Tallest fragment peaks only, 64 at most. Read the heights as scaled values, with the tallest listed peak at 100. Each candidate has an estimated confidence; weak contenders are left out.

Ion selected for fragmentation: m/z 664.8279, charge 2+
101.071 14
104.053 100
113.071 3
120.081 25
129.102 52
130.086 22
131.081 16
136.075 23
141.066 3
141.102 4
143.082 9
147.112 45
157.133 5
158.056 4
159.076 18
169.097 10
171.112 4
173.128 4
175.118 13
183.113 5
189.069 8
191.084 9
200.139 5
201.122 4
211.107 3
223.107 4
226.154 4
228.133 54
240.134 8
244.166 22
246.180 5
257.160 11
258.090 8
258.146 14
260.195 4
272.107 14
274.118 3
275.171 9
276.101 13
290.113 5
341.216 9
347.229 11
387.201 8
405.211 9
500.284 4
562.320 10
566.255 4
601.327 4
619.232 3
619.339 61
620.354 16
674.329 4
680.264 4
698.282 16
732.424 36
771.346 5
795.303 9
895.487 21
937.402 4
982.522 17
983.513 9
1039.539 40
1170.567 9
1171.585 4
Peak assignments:
101.071: immonium Q
104.053: immonium M
129.102: y1-H2O
130.086: y1-NH3
131.081: a2
136.075: immonium Y
141.066: b2-H2O
147.112: y1
159.076: b2
171.112: int IG
173.128: int TV-CO
183.113: int TV-H2O
189.069: int MG
201.122: int TV
240.134: int IGS-H2O
246.180: y2
258.090: int SMG-H2O
258.146: int IGS
272.107: b3-H2O
276.101: int SMG
290.113: b3
347.229: y3
562.320: y5
601.327: y6-H2O
619.339: y6
732.424: y7
895.487: y8
982.522: y9
1039.539: y10
1170.567: y11
Rank 1: ASMGSYIGSQTVK, confident, 99%
Formula: C56H93N15O20S; Mass error: -2.2 ppm; Cleavages seen: 10 of 12; Residues whose order the peaks leave open: A1-S2, S9-Q10

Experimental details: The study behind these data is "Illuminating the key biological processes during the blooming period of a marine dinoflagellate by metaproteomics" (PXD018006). The sample was sourced from Prorocentrum donghaiense. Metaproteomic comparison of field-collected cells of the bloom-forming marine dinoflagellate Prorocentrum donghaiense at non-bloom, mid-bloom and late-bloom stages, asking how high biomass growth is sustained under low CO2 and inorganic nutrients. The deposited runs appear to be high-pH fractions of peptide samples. Sample conditions: material: cells (field phytoplankton); setting: coastal sea, dinoflagellate bloom area; extract: tryptic peptides, high-pH reversed-phase fraction. The protein sample was treated with trypsin for digestion. How were the spectra acquired? On Q Exactive HF, using HCD.